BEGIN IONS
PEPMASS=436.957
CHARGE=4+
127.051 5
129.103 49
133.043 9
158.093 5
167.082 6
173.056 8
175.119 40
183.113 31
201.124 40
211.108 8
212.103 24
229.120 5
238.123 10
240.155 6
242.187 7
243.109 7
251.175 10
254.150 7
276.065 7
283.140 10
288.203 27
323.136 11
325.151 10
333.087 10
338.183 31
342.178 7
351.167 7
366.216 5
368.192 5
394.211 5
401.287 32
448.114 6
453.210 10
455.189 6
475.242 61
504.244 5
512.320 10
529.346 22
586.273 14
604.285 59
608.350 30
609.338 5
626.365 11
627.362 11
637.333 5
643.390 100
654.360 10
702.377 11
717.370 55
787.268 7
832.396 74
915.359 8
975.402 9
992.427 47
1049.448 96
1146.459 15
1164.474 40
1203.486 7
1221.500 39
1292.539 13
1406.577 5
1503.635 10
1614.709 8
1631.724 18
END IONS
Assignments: 1049.45: y8; 832.40: y6; 475.24: y3; 604.29: y4; 717.37: y5; 992.43: y7; 1164.47: y9; 175.12: y1; 201.12: int. DL-CO; 1221.50: y10; 338.18: y2; 212.10: int. PN; 1631.72: y14; 1146.46: y9-H2O; 586.27: y4-H2O; 1292.54: y11; 283.14: int. PNA; 333.09: int. N(+0.98)GC(+57.02); 1503.64: y13; 238.12: y3²⁺; 975.40: y7-NH3; 133.04: immonium C(cam); 173.06: int. GN(+0.98); 1614.71: y14-NH3; 242.19: b2; 1203.49: y10-H2O; 276.07: int. C(+57.02)D; 243.11: int. NAG; 254.15: b5-NH3²⁺; 448.11: int. N(+0.98)GC(+57.02)D; 455.19: int. PNAGN(+0.98); 368.19: b8-H2O²⁺; 1406.58: y12; 158.09: y1-NH3; 229.12: int. DL
Likeliest peptide: LKPNAGN(+0.98)GC(+57.02)DLEHYR (prob. 75%); else LKPN(+0.98)AGNGC(+57.02)DLEHYR (prob. 20%)
Protein: Nuclear migration protein nudC (LOC113494922, A0A7E5VLS0)

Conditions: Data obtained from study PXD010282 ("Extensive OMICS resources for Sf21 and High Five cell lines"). The study's record names Spodoptera frugiperda and Trichoplusia ni. Sample conditions: strain: High Five; material: cells; extract: tryptic peptides, high pH reversed-phase prefractionated; method: MaxQuant Andromeda peak list, HCD FTMS. Digestion protease: trypsin. Fragment m/z values are singly charged equivalents where a charge could be assigned, and as recorded otherwise.